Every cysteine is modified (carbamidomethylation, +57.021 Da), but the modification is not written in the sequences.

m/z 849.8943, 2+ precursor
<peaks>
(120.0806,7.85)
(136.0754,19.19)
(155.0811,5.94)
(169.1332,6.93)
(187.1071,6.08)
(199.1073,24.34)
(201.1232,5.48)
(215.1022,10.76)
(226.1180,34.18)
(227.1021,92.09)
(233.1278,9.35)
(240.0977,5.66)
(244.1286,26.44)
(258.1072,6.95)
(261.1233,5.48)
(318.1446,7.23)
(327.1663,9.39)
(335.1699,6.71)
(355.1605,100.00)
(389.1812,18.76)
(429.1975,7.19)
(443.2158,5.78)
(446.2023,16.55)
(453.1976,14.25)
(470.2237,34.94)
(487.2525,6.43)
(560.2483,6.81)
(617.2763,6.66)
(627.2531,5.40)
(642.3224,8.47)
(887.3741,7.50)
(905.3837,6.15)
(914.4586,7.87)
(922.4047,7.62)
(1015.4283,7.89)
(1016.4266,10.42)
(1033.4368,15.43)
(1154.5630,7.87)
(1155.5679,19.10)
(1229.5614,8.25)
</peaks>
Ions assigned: 355.1605 (y3-H2O), 227.1021 (y2-NH3), 470.2237 (y4), 226.1180 (y2-H2O), 244.1286 (y2), 136.0754 (immonium Y), 389.1812 (int. PYQ), 446.2023 (int. GPYQ), 1033.4368 (b9), 453.1976 (y4-NH3), 233.1278 (int. PY-CO), 1229.5614 (b11), 1015.4283 (b9-H2O), 120.0806 (immonium F), 887.3741 (b8-H2O), 318.1446 (int. YGP), 258.1072 (int. EQ), 905.3837 (b8), 155.0811 (int. GP), 240.0977 (int. EQ-H2O), 261.1233 (int. PY), 627.2531 (b6-H2O)
Top candidate: FGYGYGPYQPVPEQP
P(correct): 0.90
Elemental formula: C82H107N17O23; Mass error: +0.9 ppm; Explained intensity: 74%; Bonds covered: 4 of 14; Measured neutral mass: 1697.774 Da; Cleavage: one end was not made by the enzyme; Order not shown by the fragments: F1-Y8, P10-V11, P12-E13, Q14-P15

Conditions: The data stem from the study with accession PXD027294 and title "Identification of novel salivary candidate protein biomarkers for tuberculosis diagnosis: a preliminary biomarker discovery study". Sample source (organism): Homo sapiens. Sample conditions: material: saliva. The peptides come from proteins digested with trypsin. Instrument: Q Exactive, HCD.